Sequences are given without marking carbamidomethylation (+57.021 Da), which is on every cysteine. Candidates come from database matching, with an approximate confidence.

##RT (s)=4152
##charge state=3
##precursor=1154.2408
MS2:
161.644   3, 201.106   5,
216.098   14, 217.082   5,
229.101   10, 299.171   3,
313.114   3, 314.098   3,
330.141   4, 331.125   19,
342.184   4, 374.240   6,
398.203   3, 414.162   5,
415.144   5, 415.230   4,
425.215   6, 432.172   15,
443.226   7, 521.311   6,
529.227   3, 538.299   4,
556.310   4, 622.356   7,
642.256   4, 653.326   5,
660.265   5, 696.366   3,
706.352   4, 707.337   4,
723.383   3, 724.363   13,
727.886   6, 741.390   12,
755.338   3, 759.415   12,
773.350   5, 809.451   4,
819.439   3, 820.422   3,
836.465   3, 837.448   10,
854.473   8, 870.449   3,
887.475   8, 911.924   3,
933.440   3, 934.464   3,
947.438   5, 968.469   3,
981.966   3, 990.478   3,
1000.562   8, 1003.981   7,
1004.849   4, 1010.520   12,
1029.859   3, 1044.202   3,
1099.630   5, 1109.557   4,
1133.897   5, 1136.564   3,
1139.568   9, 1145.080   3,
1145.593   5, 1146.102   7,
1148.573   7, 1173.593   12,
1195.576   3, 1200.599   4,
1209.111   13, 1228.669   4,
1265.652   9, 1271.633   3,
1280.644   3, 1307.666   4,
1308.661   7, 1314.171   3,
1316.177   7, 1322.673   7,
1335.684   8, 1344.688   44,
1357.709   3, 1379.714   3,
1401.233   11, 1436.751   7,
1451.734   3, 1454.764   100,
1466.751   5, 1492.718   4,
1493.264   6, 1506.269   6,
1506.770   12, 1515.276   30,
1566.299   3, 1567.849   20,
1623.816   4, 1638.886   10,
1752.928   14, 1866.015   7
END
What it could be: no peptide assigned
Measured neutral mass: 3459.701 Da

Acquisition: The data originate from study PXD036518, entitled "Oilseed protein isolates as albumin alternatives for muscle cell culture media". Recorded for this sample: organism: Glycine max; material: soybean protein isolate; extract: alkaline extraction, acid precipitation, soluble at pH 7.2, ultrafiltration 3 kDa. Protease: trypsin. Tandem mass spectra were obtained on Orbitrap Exploris 480 by means of HCD fragmentation.